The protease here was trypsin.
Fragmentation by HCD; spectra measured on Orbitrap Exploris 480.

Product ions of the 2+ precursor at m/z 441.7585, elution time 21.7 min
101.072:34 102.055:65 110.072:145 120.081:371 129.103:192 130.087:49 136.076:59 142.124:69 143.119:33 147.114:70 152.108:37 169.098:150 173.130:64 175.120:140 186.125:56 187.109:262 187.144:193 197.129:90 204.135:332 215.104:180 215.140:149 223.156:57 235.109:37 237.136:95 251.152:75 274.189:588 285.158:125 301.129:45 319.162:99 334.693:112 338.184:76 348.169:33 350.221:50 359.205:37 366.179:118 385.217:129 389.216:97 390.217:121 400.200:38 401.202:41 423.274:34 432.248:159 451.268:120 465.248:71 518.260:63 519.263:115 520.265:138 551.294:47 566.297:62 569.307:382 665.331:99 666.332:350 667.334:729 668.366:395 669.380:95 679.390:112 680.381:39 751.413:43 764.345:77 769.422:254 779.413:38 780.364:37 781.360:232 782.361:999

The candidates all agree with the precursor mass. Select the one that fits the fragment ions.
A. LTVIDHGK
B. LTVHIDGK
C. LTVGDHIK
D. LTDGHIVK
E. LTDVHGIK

LTVHIDGK, candidate B. Number of matched b and y ions: 10 for A, 12 for B, 8 for C, 6 for D and 7 for E.

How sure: firm
Fragment annotation: y1 +K (147.114), y2 +G (204.135), y3 +D (319.162), y4 +I (432.248), y5 +H (569.307), y5++ (285.158), y6++ +V (334.693), y7 +T (769.422), y7++ (385.217), b2 +LT (215.140), b4 +VH (451.268), b6 +ID (679.390), y1-H2O (129.103), y1-NH3 (130.087), y2-H2O (186.125), y2-NH3 (187.109), y5-H2O (551.294), y7-H2O (751.413), b2-H2O (197.129), a2 (187.144), a4 (423.274), internal TVH (338.184), internal VHI (350.221), internal HID (366.179), internal VHID (465.248), imm(H) (110.072)